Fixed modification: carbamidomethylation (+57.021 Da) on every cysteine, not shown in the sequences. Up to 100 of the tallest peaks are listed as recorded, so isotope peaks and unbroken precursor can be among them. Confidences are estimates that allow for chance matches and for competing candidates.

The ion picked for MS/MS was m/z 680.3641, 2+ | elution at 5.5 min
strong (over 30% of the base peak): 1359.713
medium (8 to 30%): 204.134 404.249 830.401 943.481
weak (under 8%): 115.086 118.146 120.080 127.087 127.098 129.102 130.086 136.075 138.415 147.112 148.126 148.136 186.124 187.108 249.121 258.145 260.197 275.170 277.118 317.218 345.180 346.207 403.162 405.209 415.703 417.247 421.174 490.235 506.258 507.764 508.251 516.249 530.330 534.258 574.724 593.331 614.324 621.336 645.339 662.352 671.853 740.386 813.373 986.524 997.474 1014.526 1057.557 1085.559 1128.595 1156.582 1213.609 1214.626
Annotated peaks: 129.102 = y1-H2O+, 130.086 = y1-NH3+, 147.112 = y1+, 186.124 = y2-H2O+, 187.108 = y2-NH3+, 204.134 = y2+, 258.145 = y3-NH3+, 275.170 = y3+, 346.207 = y4+, 415.703 = b7++, 417.247 = y5+, 507.764 = b9++, 530.330 = y6+, 614.324 = b5+, 671.853 = parent-NH3++, 813.373 = b7-NH3+, 830.401 = b7+, 943.481 = b8+, 986.524 = a9+, 1014.526 = b9+, 1057.557 = y11-H2O+, 1085.559 = b10+, 1128.595 = a11+, 1156.582 = b11+, 1213.609 = b12+, 1359.713 = parent+
Proposed peptides:
- RQETVTDLAAAGK, 99%
PTMs: none; Molecular formula: C56H98N18O21; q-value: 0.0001; Precursor neutral mass: 1358.714 Da

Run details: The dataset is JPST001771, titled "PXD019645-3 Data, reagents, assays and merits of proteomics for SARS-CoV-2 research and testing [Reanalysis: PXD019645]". The sample: material: cells. The digestion used trypsin. Mass spectrometer: Orbitrap Fusion Lumos.